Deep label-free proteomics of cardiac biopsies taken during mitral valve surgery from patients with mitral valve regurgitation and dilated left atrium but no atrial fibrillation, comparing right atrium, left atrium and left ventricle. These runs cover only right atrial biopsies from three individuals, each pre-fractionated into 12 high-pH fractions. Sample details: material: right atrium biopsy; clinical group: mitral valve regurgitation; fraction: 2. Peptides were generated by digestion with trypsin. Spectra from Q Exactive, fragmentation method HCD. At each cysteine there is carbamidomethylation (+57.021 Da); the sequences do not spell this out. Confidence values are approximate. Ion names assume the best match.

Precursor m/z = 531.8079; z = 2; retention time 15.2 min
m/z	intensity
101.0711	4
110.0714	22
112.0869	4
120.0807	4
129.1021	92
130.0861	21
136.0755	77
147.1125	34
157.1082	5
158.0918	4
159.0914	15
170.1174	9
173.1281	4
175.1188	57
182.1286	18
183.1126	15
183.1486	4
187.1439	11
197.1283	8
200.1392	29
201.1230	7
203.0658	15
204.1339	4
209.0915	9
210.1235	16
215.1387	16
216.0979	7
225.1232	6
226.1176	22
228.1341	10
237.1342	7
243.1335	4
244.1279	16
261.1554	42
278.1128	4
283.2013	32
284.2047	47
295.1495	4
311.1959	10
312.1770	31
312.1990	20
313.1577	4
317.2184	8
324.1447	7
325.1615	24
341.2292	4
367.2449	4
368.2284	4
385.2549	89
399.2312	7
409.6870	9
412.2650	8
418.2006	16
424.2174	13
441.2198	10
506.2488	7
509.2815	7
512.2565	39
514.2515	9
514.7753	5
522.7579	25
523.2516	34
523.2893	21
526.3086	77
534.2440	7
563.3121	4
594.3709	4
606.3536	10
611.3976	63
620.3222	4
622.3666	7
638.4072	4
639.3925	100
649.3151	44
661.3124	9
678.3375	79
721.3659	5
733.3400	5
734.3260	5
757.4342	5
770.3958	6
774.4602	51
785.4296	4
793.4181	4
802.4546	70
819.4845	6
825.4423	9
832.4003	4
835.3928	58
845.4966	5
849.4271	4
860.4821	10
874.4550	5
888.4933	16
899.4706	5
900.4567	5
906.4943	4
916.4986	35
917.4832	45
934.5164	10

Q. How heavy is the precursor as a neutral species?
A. 1061.601 Da [(m/z − 1.00728) × 2].

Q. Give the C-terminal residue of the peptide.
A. Lysine, K.

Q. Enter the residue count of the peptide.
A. 9 residues.

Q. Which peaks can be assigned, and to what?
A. [(639.39, "b6"), (129.10, "y1-H2O"), (136.08, "Imm-Y"), (526.31, "b5"), (802.45, "b7"), (611.40, "a6"), (774.46, "a7"), (261.16, "y2"), (916.50, "b8"), (147.11, "y1"), (130.09, "y1-NH3"), (523.29, "precursor-NH3(2+)"), (244.13, "y2-NH3"), (424.22, "y3"), (311.20, "b6-H2O(2+)"), (412.27, "b4"), (622.37, "b6-NH3"), (509.28, "b5-NH3"), (899.47, "b8-NH3"), (341.23, "b3"), (112.09, "Imm-R-NH3"), (906.49, "y8"), (793.42, "y7"), (785.43, "b7-NH3")]

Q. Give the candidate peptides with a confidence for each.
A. RIAANIYNK
Confidence: firm